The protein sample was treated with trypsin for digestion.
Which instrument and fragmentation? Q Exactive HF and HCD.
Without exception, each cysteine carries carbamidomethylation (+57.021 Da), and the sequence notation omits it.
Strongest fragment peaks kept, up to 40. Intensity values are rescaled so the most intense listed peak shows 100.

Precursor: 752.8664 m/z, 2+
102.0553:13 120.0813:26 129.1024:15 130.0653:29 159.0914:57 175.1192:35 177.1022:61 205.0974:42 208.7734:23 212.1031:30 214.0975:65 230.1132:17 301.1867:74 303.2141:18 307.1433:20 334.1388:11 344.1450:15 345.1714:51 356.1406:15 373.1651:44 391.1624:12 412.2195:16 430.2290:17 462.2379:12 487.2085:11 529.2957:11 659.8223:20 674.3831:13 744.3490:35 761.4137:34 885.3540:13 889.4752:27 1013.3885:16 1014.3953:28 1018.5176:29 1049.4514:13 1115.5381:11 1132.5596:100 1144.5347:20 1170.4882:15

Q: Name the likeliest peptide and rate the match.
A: WWNEQSEEIKR (confidence 0.99)

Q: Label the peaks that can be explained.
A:
102.0553 → immonium E
159.0914 → immonium W
175.1192 → y1
303.2141 → y2
345.1714 → a2
373.1651 → b2
487.2085 → b3
659.8223 → y10^2+
674.3831 → y5
744.3490 → parent-NH3^2+
761.4137 → y6
889.4752 → y7
1018.5176 → y8
1115.5381 → y9-NH3
1132.5596 → y9
Likely also present: ASAMEEDEIVEPGK (2+), giving b3 230.1132, y3 301.1867, y4 430.2290, y5 529.2957, y10 1144.5347